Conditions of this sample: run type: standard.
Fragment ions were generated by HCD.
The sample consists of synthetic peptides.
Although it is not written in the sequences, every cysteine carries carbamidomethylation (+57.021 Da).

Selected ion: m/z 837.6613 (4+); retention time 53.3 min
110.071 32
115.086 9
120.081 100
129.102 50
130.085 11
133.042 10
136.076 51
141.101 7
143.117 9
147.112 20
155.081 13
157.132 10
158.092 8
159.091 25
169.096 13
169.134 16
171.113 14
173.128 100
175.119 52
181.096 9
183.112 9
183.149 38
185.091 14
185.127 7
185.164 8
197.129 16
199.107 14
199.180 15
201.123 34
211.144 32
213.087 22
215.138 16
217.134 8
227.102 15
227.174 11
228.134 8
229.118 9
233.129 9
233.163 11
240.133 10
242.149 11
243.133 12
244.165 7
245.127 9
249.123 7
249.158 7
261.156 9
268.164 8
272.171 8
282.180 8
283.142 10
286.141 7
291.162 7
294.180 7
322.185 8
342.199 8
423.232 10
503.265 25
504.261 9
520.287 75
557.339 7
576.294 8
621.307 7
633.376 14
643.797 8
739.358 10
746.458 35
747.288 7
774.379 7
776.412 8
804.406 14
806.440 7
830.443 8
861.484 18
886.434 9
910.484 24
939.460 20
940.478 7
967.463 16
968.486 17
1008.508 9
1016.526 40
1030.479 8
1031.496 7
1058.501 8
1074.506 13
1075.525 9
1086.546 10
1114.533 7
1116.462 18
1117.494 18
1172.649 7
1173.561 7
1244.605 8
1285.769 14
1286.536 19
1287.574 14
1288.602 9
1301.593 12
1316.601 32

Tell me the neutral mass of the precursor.
Using (m/z − 1.00728) × 4, the mass is 3346.616 Da.

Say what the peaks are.
120.081 (immonium F); 133.042 (immonium C(cam)); 136.076 (immonium Y); 158.092 (y1-NH3); 171.113 (internal PT-CO); 173.128 (a2); 175.119 (y1); 181.096 (internal PT-H2O); 183.112 (b2-H2O); 183.149 (internal LP-CO); 185.091 (internal DP-CO); 197.129 (internal TL-H2O); 199.107 (internal PT); 199.180 (internal LI-CO); 201.123 (b2); 211.144 (internal LP); 213.087 (internal DP); 215.138 (internal TL); 227.174 (internal LI); 229.118 (internal ID); 249.123 (internal TF); 322.185 (y2); 423.232 (y3); 503.265 (y4-NH3); 520.287 (y4); 557.339 (b5); 633.376 (y5); 746.458 (y6); 747.288 (internal PDCSMR); 776.412 (a7); 804.406 (b7); 861.484 (y7); 910.484 (y15++); 967.463 (b8); 1016.526 (y17++); 1058.501 (b27+++); 1086.546 (a9); 1114.533 (b9); 1285.769 (y11); 1288.602 (a11); 1301.593 (b22++); 1316.601 (b11)

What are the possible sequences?
SISLRSCYFSDPDCSMRPTLIDLLPTFR
Confidence: 99%

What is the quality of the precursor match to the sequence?
Against the calculated m/z of 837.6610, the error is +0.4 ppm.